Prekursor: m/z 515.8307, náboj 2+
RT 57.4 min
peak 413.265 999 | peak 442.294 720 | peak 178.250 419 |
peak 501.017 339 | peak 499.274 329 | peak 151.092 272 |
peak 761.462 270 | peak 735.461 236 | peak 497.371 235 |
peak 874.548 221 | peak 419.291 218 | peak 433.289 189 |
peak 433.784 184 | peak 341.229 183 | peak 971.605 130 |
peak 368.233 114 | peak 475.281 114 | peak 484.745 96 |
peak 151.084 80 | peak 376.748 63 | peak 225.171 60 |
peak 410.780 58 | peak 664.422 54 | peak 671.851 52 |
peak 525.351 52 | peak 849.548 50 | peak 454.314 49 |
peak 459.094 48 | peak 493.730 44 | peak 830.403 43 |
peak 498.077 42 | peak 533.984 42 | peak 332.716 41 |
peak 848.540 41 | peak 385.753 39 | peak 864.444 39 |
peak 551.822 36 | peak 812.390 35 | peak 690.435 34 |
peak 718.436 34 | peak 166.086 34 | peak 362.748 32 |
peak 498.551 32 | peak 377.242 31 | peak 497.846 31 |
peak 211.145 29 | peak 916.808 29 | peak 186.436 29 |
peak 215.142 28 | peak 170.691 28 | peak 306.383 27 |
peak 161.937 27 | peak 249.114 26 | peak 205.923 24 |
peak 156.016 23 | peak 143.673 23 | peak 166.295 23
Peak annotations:
166.086 → y1 +F
690.435 → y6
761.462 → y7 +A
874.548 → y8 +L
341.229 → b3 +RLA
454.314 → b4 +L
525.351 → b5 +A
376.748 → b7++ +RA
433.289 → b8++ +L
664.422 → b6-NH3
332.716 → b6-NH3++
735.461 → b7-NH3
368.233 → b7-NH3++
848.540 → b8-NH3
Plausible peptides:
1) RLALARALF [99%]
Calculated mass: 1029.6447 Da | Precursor mass error: +2.0 ppm | Explained intensity: 23% | Bonds covered: 7 of 8 | Species: Homo sapiens | Precursor neutral mass: 1029.647 Da | Order taken from the database: R6-A7

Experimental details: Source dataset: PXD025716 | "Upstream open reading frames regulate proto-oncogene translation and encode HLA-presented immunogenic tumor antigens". The sample analysed here came from Homo sapiens. Experimental condition: material: CD34-enriched hematopoietic progenitor cells from mobilized blood; clinical group: benign (no hematological malignancy); extract: HLA class I peptides (W6/32 immunoaffinity); method: nano-LC-MS/MS, Orbitrap Fusion Lumos, CID, positive. Protease treatment was omitted before the peptides were measured. Fragmentation used: CID.